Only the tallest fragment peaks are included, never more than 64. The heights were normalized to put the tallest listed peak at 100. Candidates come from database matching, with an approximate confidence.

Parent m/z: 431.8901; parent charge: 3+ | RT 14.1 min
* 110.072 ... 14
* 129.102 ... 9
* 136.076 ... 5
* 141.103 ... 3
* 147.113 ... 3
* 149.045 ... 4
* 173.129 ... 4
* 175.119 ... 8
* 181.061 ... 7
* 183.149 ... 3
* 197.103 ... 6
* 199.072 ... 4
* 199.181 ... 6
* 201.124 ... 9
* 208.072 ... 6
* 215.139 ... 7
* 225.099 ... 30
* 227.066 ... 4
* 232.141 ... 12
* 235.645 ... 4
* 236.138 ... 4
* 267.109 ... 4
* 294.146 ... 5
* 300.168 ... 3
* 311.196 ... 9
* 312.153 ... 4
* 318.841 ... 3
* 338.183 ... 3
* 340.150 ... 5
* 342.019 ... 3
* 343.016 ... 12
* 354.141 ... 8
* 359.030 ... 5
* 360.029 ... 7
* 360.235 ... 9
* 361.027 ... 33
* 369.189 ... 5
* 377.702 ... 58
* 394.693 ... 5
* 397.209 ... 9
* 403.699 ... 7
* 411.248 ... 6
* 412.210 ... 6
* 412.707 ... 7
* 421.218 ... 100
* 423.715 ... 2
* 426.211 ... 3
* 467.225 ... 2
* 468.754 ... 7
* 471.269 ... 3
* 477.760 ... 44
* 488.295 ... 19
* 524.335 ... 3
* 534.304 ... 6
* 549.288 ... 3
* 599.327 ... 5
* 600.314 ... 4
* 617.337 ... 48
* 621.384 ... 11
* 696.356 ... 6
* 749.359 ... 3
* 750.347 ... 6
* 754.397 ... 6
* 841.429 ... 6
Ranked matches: {"(-17.03)-QDLLSHEQKGR": "99%"}
PTMs: cyclisation to pyroglutamate on the N-terminus
Formula: C54H88N18O19
Precursor error: +0.9 ppm
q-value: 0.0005
Observed mass: 1292.648 Da
Residues the ladder does not order: Q1-D2
Peak identities: imm. H at 110.072, int(LS-CO) at 173.129, y1 at 175.119, int(SH-CO) at 197.103, a2 at 199.072, int(LS) at 201.124, int(SH) at 225.099, b2 at 227.066, y2 at 232.141, y4-NH3^2+ at 236.138, int(HE) at 267.109, y5-H2O^2+ at 300.168, a3 at 312.153, y8^3+ at 318.841, int(LSH) at 338.183, b3 at 340.150, int(SHE) at 354.141, y3 at 360.235, y6-NH3^2+ at 369.189, y6^2+ at 377.702, y7-H2O^2+ at 412.210, y7-NH3^2+ at 412.707, y7^2+ at 421.218, parent-NH3^3+ at 426.211, int(LSHE) at 467.225, y8-H2O^2+ at 468.754, y4-NH3 at 471.269, y8^2+ at 477.760, y4 at 488.295, y9^2+ at 534.304, y5-H2O at 599.327, y5-NH3 at 600.314, y5 at 617.337, y6 at 754.397, y7 at 841.429

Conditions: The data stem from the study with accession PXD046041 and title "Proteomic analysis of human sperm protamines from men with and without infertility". The sample was sourced from Homo sapiens. Sample conditions: material: sperm; extract: acid-extracted protamines, gel bands of protamine 1 and 2. Protein cleavage by trypsin. Analysis was carried out on Orbitrap Fusion Lumos.